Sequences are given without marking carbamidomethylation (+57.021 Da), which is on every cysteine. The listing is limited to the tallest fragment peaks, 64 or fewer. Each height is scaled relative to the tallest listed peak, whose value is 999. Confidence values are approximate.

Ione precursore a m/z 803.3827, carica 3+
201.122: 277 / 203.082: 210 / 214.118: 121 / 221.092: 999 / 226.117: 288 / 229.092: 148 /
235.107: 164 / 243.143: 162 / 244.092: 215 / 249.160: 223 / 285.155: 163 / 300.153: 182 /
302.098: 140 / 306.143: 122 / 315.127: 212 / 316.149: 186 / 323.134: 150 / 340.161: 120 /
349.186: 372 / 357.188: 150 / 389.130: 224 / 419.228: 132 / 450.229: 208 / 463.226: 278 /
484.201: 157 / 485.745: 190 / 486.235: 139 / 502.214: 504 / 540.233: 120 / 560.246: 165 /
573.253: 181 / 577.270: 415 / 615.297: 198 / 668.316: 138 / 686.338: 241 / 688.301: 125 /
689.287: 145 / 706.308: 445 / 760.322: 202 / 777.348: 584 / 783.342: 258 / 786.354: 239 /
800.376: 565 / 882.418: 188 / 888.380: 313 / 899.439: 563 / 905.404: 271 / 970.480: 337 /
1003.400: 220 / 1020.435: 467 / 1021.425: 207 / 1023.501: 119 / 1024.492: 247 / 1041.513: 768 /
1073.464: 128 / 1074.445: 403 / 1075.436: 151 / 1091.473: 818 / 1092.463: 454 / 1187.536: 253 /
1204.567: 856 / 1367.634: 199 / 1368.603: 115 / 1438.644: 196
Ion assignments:
ion	m/z
y1 +W[+15.9949]	221.092
y2 +K	349.186
y3 +N	463.226
y4 +N	577.270
y5 +E	706.308
y6 +A	777.348
y7 +Q	905.404
y8 +D	1020.435
y9 +A	1091.473
y11 +YI	1367.634
y12 +A	1438.644
b2 +LS	201.122
b3 +D	316.149
b5 +AD	502.214
b6 +I	615.297
b7 +A	686.338
b8 +N	800.376
b9 +V	899.439
b10 +A	970.480
b11 +A	1041.513
b12 +Y	1204.567
y1-H2O	203.082
y4-NH3	560.246
y5-H2O	688.301
y5-NH3	689.287
y6-NH3	760.322
y7-NH3	888.380
y8-NH3	1003.400
y9-H2O	1073.464
y9-NH3	1074.445
b5-H2O	484.201
b7-H2O	668.316
b8-NH3	783.342
b9-NH3	882.418
b11-H2O	1023.501
b11-NH3	1024.492
b12-NH3	1187.536
internal-NV	214.118
internal-NN	229.092
internal-AY	235.107
internal-NK	243.143
internal-DQ	244.092
internal-ANV	285.155
internal-ADI	300.153
internal-DAD	302.098
internal-AAY	306.143
internal-ADQ	315.127
internal-NNK	357.188
internal-SDAD	389.130
internal-AAYI	419.228
Best hit: LSDADIANVAAYIADQAENNKW[+15.9949]
Probability: 90%
Error: -1.2 ppm; Cleavages seen: 19 of 21; Observed mass: 2407.126 Da; Order not shown by the fragments: L1-S2, A4-D5

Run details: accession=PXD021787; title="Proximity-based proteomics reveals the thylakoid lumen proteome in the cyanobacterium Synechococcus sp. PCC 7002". The study's record names Synechococcus sp. and Picosynechococcus sp. PCC 7002. APEX2 proximity labelling was used to map the thylakoid lumen proteome of the cyanobacterium Synechococcus sp. PCC 7002. Biotinylated proteins from cells expressing lumen-targeted PsbU-APEX2 were compared with those from cells expressing cytoplasmic GFP-APEX2 (two independent samples each) by label-free proteomics. Sample conditions: strain: PCC 7002; material: cells; medium: A+ medium, 37 °C, continuous light; treatment: biotin-phenol 2.5 mM 30 min then H2O2 10 mM 1 min (APEX2 labelling); extract: streptavidin enrichment of biotinylated proteins, on-bead trypsin digest. Proteolytic enzyme: trypsin. Source instrument: Q Exactive HF-X. These are deconvoluted peaks, so an ion of higher charge, the precursor included, can appear at its 1+ m/z.